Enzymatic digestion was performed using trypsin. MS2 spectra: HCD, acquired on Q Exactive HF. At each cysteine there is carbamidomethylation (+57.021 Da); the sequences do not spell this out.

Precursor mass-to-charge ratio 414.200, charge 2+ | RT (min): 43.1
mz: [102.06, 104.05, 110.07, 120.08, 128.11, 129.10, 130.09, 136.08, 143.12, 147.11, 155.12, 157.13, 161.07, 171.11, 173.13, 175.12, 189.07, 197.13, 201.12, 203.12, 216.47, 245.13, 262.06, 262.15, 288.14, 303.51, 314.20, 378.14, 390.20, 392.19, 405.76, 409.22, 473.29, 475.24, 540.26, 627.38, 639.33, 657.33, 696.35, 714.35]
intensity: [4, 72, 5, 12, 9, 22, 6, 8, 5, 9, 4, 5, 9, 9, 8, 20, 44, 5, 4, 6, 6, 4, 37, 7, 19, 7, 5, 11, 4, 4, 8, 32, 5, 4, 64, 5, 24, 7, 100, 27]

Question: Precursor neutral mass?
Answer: Computed: 826.385 Da. Method: (m/z − 1.00728) × 2.

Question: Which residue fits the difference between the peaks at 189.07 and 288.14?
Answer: Peak-to-peak difference 99.07; matches valine (V), residue mass 99.07.

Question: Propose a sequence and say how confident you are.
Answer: MGVMFSR [99%]

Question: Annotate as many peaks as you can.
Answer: y(1) at 175.12, y(2) at 262.15, y(3) at 409.22, y(4) at 540.26, y(5) at 639.33, y(6) at 696.35, b(2) at 189.07, b(3) at 288.14, y(2)-NH3 at 245.13, y(3)-NH3 at 392.19, a(2) at 161.07, M immonium at 104.05, F immonium at 120.08

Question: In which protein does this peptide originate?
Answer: succinate dehydrogenase (DFP98_115117, A0A3D9JN13, Cohnella phaseoli), residues 99 to 105 (other genes whose proteins hold it: 1).

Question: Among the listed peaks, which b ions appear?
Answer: b2 and b3.